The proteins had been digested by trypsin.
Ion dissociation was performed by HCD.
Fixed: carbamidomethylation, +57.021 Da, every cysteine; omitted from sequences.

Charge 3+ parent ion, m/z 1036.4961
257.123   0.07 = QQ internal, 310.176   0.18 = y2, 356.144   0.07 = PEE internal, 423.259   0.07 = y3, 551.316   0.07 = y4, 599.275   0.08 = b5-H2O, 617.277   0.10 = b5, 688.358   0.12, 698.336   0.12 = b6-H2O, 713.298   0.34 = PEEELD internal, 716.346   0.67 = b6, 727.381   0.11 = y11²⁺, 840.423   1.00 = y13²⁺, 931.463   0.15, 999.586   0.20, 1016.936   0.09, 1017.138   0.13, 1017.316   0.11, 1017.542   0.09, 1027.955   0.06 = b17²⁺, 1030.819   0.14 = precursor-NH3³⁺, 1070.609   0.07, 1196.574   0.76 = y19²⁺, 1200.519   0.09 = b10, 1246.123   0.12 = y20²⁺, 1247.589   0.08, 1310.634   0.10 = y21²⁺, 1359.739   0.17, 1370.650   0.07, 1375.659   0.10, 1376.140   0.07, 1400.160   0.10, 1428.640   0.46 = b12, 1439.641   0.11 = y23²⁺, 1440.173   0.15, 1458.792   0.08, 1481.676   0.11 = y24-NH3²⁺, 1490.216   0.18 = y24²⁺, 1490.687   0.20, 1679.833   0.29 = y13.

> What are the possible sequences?
  KTEEEVPEEELDPEERDNFLQQLYK, firm, 99%

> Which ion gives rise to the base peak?
The ion y13²⁺ gives the peak at m/z 840.423; it corresponds to the last 13 residues (PEERDNFLQQLYK), charge 2+.

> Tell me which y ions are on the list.
y2, y3, y4, y11, y13, y19, y20, y21, y23 and y24.

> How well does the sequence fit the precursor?
That is an error of +1.5 ppm, since the calculated m/z is 1036.4946.

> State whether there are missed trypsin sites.
Total missed: 2 (after K1 and R16).